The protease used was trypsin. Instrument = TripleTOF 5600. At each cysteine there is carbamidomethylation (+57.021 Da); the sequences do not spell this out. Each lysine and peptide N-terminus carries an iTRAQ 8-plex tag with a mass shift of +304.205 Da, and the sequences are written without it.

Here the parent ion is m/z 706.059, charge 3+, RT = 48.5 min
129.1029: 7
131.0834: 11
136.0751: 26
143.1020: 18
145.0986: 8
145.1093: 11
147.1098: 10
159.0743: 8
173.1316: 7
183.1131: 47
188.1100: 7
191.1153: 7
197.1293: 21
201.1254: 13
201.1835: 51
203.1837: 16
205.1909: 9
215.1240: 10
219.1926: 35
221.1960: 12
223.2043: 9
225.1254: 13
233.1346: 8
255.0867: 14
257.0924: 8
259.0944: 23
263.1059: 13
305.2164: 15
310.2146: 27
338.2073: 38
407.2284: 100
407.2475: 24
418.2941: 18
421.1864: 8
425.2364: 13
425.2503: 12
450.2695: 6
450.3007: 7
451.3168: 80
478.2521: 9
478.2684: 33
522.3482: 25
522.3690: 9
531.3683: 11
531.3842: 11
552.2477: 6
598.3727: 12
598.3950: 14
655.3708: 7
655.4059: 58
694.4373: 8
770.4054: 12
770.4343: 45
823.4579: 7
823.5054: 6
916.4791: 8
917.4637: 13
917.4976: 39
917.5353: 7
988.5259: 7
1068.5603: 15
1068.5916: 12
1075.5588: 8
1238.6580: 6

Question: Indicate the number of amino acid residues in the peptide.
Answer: Length: 14 residues.

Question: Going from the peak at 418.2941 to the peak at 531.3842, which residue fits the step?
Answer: The distance between the peaks is 113.0901, which fits the residue mass of leucine or isoleucine (L/I), 113.0841.

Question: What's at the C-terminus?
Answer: K (lysine).

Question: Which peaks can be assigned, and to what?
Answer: 451.3168 [y(1)], 136.0751 [Y immonium], 522.3482 [y(2)], 418.2941 [b(1)], 1068.5603 [b(7)], 531.3842 [b(2)], 694.4373 [b(3)], 1238.6580 [b(9)]

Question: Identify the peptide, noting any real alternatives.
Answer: ILYEMGGVAENIAK [99%]

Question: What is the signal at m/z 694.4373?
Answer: m/z 694.4373 is due to b(3), that is, the first 3 residues (ILY), charge 1+.